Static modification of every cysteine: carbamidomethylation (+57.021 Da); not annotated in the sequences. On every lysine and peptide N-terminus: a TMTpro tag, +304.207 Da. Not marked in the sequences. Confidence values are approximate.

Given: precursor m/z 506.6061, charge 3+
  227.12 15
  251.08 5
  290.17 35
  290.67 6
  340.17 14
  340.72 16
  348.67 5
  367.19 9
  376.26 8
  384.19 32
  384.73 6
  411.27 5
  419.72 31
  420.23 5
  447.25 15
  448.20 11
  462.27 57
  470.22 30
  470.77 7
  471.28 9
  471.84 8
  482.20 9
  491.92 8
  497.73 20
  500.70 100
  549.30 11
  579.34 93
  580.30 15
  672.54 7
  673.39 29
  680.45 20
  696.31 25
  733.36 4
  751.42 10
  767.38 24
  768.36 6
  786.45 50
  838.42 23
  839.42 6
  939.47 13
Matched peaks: 411.27 is y3 +HVR, 482.20 is y4 +A, 579.34 is y5 +P, 290.17 is y5^2, 680.45 is y6 +T, 340.72 is y6^2, 751.42 is y7 +A, 376.26 is y7^2, 420.23 is b1 +D, 549.30 is b2 +E, 696.31 is b3 +F, 348.67 is b3^2, 767.38 is b4 +A, 384.19 is b4^2, 838.42 is b5 +A, 419.72 is b5^2, 939.47 is b6 +T, 470.22 is b6^2, 672.54 is b10^2, 733.36 is y7-18, 367.19 is y10^3 or y7-18^2, 500.70 is precursor-18^3, 580.30 is y5 isotope, 768.36 is b4 isotope, 839.42 is b5 isotope
Best hit: DEFAATPAHVR [near certain]
Modified residues: only the fixed ones
Elemental formula: C61[13C]7H105N17[15N]2O20
Precursor error: +0.4 ppm
Intensity explained: 68%
Observed mass: 1516.796 Da

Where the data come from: The sample was obtained from Streptomyces formicae. Recorded for this sample: material: whole-cell biomass; medium: SFM agar; time: 5 days growth. Digestion was done with trypsin. Spectra from Orbitrap Eclipse, fragmentation method CID. Expect fragment mass errors of up to 0.5 m/z.